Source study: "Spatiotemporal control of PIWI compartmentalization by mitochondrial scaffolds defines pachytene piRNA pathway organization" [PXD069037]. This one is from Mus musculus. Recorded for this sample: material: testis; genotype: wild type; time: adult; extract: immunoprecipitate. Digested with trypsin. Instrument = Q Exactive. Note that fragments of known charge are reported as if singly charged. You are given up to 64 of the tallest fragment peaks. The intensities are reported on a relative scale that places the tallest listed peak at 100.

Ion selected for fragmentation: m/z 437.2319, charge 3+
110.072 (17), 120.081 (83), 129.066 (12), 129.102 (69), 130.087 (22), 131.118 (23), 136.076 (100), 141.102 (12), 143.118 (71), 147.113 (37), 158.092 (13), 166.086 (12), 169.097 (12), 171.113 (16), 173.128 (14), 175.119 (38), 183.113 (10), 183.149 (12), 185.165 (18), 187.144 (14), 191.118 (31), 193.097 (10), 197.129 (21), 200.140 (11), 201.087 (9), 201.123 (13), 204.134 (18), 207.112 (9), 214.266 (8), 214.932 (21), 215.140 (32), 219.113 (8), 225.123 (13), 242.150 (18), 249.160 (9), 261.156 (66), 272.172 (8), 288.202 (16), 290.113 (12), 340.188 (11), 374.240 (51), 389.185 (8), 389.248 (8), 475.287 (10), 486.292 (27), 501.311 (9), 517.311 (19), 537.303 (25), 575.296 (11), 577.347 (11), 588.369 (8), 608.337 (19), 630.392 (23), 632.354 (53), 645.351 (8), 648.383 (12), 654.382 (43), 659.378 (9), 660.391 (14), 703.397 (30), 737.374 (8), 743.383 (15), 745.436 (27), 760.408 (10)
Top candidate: MKEIAEAYLGGK
Reliability: 0.99
Mods: none
Calculated monoisotopic mass: 1308.6748 Da
Precursor error: -0.7 ppm
Share of listed intensity explained: 30%
Measured neutral mass: 1308.674 Da
Annotation:
y1-H2O	129.10
y1-NH3	130.09
imm(Y)	136.08
y1	147.11
y2	204.13
y3	261.16
y4	374.24
b3	389.19
y5	537.30
y6	608.34